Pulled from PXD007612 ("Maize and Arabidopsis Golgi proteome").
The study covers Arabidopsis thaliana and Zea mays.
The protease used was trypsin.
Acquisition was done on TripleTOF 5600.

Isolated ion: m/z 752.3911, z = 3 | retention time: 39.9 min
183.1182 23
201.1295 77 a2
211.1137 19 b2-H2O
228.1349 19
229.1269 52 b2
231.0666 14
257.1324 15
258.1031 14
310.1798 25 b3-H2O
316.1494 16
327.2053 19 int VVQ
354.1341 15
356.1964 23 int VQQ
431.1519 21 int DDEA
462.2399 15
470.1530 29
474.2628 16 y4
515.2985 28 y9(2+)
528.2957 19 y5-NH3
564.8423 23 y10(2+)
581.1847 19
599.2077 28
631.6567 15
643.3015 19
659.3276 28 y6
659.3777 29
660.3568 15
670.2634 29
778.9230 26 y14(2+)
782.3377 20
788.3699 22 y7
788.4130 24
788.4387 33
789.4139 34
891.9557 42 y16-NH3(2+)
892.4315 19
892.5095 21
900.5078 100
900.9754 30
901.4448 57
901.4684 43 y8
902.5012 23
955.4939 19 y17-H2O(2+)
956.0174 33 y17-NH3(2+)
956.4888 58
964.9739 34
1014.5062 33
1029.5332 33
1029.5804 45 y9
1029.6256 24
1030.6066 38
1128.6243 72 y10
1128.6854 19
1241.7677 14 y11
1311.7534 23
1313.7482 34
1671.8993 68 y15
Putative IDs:
* EVVQQDDEALVKLENAGIER (near certain, 99%)
Calculated mass: 2254.1441 Da
Backbone bonds with an ion: 10 of 19
Precursor neutral mass: 2254.151 Da
Residues the ladder does not order: E1-V2, V3-Q5, D7-A9, N15-A16, G17-R20